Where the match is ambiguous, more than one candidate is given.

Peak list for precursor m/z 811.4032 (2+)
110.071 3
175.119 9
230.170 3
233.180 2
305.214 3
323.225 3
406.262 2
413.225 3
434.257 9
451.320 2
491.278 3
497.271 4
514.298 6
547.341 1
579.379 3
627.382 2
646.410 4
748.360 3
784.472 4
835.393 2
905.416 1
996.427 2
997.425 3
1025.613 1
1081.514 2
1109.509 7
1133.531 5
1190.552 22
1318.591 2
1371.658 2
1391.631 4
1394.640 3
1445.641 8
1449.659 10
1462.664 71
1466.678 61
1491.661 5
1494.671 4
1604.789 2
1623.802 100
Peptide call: [+304.2071]-EGPC[+57.0215]SC[+57.0215]LPLER (0.90)
Molecular formula: C61[13C]7H113N17[15N]2O22S2
Monoisotopic mass: 1620.7925 Da
Mass error: -0.4 ppm
Matched intensity: 11%
Precursor neutral mass: 1620.792 Da
Order not shown by the fragments: P3-C4, P8-E10
Matched peaks:
434.257,b1
175.119,y1
514.298,y4
497.271,y4-NH3
748.360,b4
491.278,b2
305.214,intact tag
406.262,a1
627.382,y5
835.393,b5

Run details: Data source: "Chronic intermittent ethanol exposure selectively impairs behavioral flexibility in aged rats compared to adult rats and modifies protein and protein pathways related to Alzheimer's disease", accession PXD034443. Sample: Rattus norvegicus. Experimental condition: material: hippocampus; time: aged (70 weeks old at start); tmt mix: ethanol gavage and water gavage rats; fraction: 15. The proteins underwent trypsin digestion. The mass spectrometer used for acquisition was Q Exactive HF.